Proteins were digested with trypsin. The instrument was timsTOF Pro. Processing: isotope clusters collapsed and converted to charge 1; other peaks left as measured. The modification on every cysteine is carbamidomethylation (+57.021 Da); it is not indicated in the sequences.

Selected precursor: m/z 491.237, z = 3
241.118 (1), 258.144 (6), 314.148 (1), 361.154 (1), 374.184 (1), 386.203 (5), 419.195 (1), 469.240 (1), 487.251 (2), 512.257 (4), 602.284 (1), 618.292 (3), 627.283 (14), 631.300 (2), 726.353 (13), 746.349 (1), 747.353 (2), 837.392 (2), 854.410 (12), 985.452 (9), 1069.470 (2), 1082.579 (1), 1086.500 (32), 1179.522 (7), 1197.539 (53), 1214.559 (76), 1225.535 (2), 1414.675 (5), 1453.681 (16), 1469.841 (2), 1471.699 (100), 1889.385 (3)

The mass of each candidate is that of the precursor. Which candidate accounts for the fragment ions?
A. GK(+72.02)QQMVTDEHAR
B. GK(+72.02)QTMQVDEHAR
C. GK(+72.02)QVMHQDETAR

Candidate B.

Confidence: 90%
Fragment matches:
* 1471.699 = prec
* 1214.559 = y(10)
* 1197.539 = y(10)-17
* 1086.500 = y(9)
* 627.283 = y(5)
* 726.353 = y(6)
* 854.410 = y(7)
* 985.452 = y(8)
* 258.144 = b(2)
* 386.203 = b(3)
* 1414.675 = y(11)
* 512.257 = y(4)
* 618.292 = b(5)
* 487.251 = b(4)
* 837.392 = y(7)-17
* 1069.470 = y(9)-17
* 361.154 = int. QTM
* 746.349 = b(6)
* 469.240 = b(4)-18
* 419.195 = y(7)-17^2+
* 241.118 = b(2)-17
* 314.148 = y(5)^2+